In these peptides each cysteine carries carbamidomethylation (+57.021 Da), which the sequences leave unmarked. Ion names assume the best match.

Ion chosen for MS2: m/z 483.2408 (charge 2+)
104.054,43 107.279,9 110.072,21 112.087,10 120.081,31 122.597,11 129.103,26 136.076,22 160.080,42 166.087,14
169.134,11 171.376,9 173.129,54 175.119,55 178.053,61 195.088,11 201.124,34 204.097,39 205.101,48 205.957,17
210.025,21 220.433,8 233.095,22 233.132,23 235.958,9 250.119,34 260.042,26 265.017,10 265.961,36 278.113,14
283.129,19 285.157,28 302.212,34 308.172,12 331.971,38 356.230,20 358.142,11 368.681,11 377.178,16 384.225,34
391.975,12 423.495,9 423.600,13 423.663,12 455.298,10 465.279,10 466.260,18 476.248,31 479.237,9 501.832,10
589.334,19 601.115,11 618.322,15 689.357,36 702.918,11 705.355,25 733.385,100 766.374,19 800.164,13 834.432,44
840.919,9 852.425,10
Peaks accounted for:
175.119 y1
377.178 y3
476.248 y4
589.334 y5
733.385 y7
834.432 y8
233.095 b2
205.101 a2
104.054 imm M
112.087 imm R-17
Interpretation: MTGSLVSDR (0.99)
Modified residues: none
Molecular formula: C38H68N12O15S
Calculated mass: 964.4648 Da
Mass error: +2.3 ppm
Cleavages seen: 6 of 8
Source protein: Histone acetyltransferase KAT5 (KAT5, Q92993)
Location: 212-220
Stretches of unproven order: G3-S4, S7-D8

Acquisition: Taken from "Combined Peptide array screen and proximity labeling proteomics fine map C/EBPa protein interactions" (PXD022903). The sample was sourced from Homo sapiens. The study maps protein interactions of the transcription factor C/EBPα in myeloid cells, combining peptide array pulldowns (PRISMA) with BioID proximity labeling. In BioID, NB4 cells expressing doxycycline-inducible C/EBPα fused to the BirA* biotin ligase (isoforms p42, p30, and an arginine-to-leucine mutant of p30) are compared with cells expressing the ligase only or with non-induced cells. Recorded for this sample: strain: NB4; material: cells; extract: neutravidin pulldown of biotinylated proteins; method: BioID, label-free DDA, Q Exactive HF-X. Digested with trypsin. Tandem mass spectra were obtained by HCD.